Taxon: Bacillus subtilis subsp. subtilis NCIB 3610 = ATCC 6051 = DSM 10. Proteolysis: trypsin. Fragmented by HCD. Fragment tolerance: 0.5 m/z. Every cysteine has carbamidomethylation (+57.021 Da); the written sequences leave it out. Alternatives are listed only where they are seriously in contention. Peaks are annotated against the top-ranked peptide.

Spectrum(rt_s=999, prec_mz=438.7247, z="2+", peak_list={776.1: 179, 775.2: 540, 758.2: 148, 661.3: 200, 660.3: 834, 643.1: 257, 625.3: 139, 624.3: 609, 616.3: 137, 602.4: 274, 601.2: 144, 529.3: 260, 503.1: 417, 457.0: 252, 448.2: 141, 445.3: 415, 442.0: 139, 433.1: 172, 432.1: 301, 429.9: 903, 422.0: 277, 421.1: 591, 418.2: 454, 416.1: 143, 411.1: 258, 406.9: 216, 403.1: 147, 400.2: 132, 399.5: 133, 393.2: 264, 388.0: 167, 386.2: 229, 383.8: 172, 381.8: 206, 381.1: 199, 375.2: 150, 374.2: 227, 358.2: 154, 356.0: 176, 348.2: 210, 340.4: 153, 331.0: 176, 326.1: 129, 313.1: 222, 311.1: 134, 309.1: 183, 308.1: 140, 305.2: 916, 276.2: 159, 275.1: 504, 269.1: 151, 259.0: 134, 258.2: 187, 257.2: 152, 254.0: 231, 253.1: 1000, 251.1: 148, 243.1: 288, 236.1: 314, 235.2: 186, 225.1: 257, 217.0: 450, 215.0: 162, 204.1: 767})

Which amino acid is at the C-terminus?
Lysine (K).

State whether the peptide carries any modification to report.
Nope.

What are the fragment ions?
  204.1 y2 +GK
  305.2 y3 +T
  418.2 y4 +L
  660.3 y6 +NQ
  775.2 y7 +D
  217.0 b2 +TD
  400.2 y4-H2O
  529.3 y5-NH3
  313.1 b3-H2O
  429.9 precursor-H2O^2
  661.3 y6 13C
  776.1 y7 13C

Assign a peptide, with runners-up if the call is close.
TDNQLTGK 99%

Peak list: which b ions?
b2.

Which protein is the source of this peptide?
Aspartate carbamoyltransferase catalytic subunit (pyrB, P05654), residues 30 to 37.

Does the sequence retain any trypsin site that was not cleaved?
No site was missed.

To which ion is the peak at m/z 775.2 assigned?
mz=775.2; ion=y7; description=the last 7 residues (DNQLTGK), charge 1+